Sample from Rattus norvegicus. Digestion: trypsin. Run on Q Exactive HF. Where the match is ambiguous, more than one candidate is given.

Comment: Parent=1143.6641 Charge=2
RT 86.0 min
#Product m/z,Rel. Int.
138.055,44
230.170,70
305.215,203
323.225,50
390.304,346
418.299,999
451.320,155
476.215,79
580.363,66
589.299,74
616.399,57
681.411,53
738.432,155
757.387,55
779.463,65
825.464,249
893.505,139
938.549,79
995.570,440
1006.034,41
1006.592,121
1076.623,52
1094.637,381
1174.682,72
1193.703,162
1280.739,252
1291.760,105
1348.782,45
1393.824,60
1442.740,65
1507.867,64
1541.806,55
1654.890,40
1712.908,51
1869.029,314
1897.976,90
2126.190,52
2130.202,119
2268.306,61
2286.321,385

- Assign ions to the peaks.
  451.32 is y1, 580.36 is y2, 681.41 is y3, 738.43 is y4, 825.46 is y5, 938.55 is y6, 995.57 is y7, 1094.64 is y8, 1193.70 is y9, 1280.74 is y10, 1393.82 is y11, 1507.87 is y12, 1869.03 is y15, 418.30 is b1, 616.40 is b3, 779.46 is b4, 893.51 is b5, 1006.59 is b6, 1291.76 is b9, 1348.78 is b10, 1076.62 is y8-H2O, 1174.68 is b8-H2O, 390.30 is a1, 2286.32 is precursor, 476.22 is int. PTYN, 589.30 is int. PTYNI, 305.22 is whole tag

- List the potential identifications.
  (tmtpro)-IPTYNISVVGLSGTEK(tmtpro)
Assignment confidence: confident

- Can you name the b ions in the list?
  b1, b3, b4, b5, b6, b9 and b10.